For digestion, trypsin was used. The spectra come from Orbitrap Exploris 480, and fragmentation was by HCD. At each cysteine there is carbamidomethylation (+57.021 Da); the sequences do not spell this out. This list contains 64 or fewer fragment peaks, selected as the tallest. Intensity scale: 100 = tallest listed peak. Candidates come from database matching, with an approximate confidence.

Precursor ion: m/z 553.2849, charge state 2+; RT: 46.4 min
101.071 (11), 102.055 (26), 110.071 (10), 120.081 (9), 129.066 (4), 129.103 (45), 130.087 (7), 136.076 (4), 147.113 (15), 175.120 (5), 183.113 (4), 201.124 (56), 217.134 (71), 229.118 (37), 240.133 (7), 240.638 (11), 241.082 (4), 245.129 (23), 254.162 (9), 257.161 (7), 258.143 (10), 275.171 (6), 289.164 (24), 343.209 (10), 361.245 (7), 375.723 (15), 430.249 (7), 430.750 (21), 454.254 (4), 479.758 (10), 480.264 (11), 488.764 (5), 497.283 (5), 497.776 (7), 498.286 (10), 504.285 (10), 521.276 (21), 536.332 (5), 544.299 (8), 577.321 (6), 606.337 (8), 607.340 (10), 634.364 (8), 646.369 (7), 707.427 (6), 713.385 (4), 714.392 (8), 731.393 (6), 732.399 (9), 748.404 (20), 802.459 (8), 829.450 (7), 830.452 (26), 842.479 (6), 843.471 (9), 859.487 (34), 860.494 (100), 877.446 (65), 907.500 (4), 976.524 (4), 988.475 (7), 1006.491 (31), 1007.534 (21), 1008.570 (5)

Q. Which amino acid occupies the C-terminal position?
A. Residue: lysine (K).

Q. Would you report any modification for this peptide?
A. No reportable modification.

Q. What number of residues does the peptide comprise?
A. Residues: 9.

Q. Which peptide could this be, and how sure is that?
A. VEENICTLK 0.99

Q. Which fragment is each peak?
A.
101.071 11 ?
102.055 26 imm E
110.071 10 ?
120.081 9 ?
129.066 4 ?
129.103 45 y1-H2O
130.087 7 y1-NH3
136.076 4 ?
147.113 15 y1
175.120 5 ?
183.113 4 ?
201.124 56 a2
217.134 71 ?
229.118 37 b2
240.133 7 ?
240.638 11 ?
241.082 4 ?
245.129 23 ?
254.162 9 ?
257.161 7 ?
258.143 10 ?
275.171 6 ?
289.164 24 ?
343.209 10 ?
361.245 7 y3
375.723 15 ?
430.249 7 ?
430.750 21 ?
454.254 4 ?
479.758 10 ?
480.264 11 ?
488.764 5 ?
497.283 5 ?
497.776 7 ?
498.286 10 ?
504.285 10 ?
521.276 21 y4
536.332 5 ?
544.299 8 ?
577.321 6 ?
606.337 8 ?
607.340 10 ?
634.364 8 y5
646.369 7 ?
707.427 6 ?
713.385 4 ?
714.392 8 ?
731.393 6 ?
732.399 9 ?
748.404 20 y6
802.459 8 ?
829.450 7 ?
830.452 26 ?
842.479 6 ?
843.471 9 ?
859.487 34 ?
860.494 100 ?
877.446 65 y7
907.500 4 ?
976.524 4 ?
988.475 7 y8-H2O
1006.491 31 y8
1007.534 21 ?
1008.570 5 ?

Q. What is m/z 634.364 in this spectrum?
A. That peak, m/z 634.364, is y5: the last 5 residues (ICTLK), charge 1+.

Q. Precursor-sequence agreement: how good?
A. We calculate m/z 553.2815, so the error is +6.1 ppm.